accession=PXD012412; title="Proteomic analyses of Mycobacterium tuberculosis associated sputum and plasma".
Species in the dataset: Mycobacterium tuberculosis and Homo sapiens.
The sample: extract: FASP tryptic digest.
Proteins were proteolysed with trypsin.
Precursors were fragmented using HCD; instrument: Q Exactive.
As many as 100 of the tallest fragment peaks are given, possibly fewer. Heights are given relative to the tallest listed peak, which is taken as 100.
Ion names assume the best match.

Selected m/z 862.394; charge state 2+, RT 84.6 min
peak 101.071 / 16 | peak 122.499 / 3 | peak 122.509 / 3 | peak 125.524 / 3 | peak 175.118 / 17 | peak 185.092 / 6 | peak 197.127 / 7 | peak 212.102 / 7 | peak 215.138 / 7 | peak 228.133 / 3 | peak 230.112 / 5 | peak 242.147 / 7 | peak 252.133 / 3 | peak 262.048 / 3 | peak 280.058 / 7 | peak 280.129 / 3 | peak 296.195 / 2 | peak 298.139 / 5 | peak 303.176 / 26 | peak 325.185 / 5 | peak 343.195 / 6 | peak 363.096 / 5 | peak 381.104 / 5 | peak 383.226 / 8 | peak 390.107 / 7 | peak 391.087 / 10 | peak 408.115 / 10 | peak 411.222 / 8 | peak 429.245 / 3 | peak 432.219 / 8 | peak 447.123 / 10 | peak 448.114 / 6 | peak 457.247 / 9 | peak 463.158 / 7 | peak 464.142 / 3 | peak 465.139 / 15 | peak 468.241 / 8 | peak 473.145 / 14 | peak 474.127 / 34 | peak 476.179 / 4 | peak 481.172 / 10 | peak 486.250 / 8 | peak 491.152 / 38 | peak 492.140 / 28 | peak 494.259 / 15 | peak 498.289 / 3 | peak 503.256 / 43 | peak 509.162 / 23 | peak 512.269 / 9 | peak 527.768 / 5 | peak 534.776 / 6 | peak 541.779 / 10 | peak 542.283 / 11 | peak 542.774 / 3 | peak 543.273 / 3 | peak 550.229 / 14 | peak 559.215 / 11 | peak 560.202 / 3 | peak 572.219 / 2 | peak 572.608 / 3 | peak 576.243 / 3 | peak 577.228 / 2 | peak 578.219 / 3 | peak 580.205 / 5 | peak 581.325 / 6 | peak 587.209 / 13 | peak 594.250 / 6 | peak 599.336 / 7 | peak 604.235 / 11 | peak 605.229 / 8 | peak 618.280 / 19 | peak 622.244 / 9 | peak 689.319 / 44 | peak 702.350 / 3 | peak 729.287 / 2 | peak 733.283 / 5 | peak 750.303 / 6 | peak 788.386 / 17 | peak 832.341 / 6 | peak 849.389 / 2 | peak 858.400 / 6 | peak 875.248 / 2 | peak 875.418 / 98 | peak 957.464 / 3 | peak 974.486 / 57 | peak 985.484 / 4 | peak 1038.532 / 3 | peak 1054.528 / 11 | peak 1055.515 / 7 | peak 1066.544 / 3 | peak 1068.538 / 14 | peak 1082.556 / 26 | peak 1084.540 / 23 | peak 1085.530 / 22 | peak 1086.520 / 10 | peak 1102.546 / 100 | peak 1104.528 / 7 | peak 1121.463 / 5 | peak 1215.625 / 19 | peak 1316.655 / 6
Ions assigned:
y1: 175.118
y2: 303.176
y3: 432.219
y4: 503.256
y5: 618.280
y6: 689.319
y7: 788.386
y8: 875.418
y9: 974.486
y10: 1102.546
y11: 1215.625
b2: 280.058
b3: 408.115
b4: 509.162
b5: 622.244
b6: 750.303
y8-NH3: 858.400
y9-NH3: 957.464
y10-H2O: 1084.540
y10-NH3: 1085.530
y10-H2O++: 542.774
b2-H2O: 262.048
b3-H2O: 390.107
b3-NH3: 391.087
b4-H2O: 491.152
b4-NH3: 492.140
b5-H2O: 604.235
b6-NH3: 733.283
b7-NH3: 832.341
a1: 101.071
a4: 481.172
a5: 594.250
internal TL-H2O: 197.127
internal QT-H2O: 212.102
internal TL: 215.138
internal QV: 228.133
internal QT: 230.112
internal LQ: 242.147
internal QTL-H2O: 325.185
internal QTL: 343.195
internal C[Trioxidation]QT-H2O: 363.096
internal C[Trioxidation]QT: 381.104
y10-H2O++ M+1: 543.273
Best match: QC[Trioxidation]QTLQVSVADAEQR
Certainty: strong
PTMs: trioxidation on C2
Calculated monoisotopic mass: 1722.7843 Da
Cleavages seen: 13 of 14
Species: Homo sapiens
Neutral mass: 1722.773 Da
Residues the ladder does not order: Q1-C2